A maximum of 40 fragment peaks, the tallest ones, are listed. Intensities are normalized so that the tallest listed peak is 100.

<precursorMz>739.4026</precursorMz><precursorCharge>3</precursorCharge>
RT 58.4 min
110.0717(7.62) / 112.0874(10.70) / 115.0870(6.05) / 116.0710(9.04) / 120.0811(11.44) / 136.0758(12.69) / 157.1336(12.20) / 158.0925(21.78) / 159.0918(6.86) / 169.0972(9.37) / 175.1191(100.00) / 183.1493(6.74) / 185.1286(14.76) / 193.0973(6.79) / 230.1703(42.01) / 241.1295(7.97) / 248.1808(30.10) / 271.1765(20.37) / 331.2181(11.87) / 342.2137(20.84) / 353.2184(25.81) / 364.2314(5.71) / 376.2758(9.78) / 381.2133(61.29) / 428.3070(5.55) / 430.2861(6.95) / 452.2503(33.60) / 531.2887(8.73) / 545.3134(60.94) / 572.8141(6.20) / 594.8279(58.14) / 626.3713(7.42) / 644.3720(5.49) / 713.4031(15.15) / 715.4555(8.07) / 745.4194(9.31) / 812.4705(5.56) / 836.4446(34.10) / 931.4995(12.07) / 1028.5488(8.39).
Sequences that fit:
#1 (tmt)-TVDPAVTDTRWTIGGIER: firm, 99%
PTMs: a TMT 6/10/11-plex tag on the N-terminus | Elemental formula: C94[13C]4H159N26[15N]O31 | Calculated mass: 2215.1800 Da | Precursor mass error: +2.7 ppm | Bond coverage: 11 of 17 | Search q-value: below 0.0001 | Neutral mass: 2215.186 Da
Peak labels:
110.0717(7.62) "unknown" / 112.0874(10.70) "imm(R-NH3)" / 115.0870(6.05) "unknown" / 116.0710(9.04) "unknown" / 120.0811(11.44) "unknown" / 136.0758(12.69) "unknown" / 157.1336(12.20) "unknown" / 158.0925(21.78) "y1-NH3" / 159.0918(6.86) "imm(W)" / 169.0972(9.37) "int. PA" / 175.1191(100.00) "y1" / 183.1493(6.74) "unknown" / 185.1286(14.76) "unknown" / 193.0973(6.79) "unknown" / 230.1703(42.01) "intact tag" / 241.1295(7.97) "unknown" / 248.1808(30.10) "unknown" / 271.1765(20.37) "unknown" / 331.2181(11.87) "b1" / 342.2137(20.84) "unknown" / 353.2184(25.81) "unknown" / 364.2314(5.71) "unknown" / 376.2758(9.78) "unknown" / 381.2133(61.29) "unknown" / 428.3070(5.55) "unknown" / 430.2861(6.95) "b2" / 452.2503(33.60) "unknown" / 531.2887(8.73) "y5" / 545.3134(60.94) "b3" / 572.8141(6.20) "unknown" / 594.8279(58.14) "y10++" / 626.3713(7.42) "unknown" / 644.3720(5.49) "y6" / 713.4031(15.15) "b5" / 715.4555(8.07) "unknown" / 745.4194(9.31) "y7" / 812.4705(5.56) "b6" / 836.4446(34.10) "y15++" / 931.4995(12.07) "y8" / 1028.5488(8.39) "b8".

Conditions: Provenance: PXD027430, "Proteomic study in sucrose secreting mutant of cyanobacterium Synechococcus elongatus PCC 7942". The sample was obtained from Synechococcus elongatus PCC 7942 = FACHB-805. Conditions of this sample: strain: PCC 7942. Proteolytic enzyme: trypsin. MS instrument: Q Exactive HF.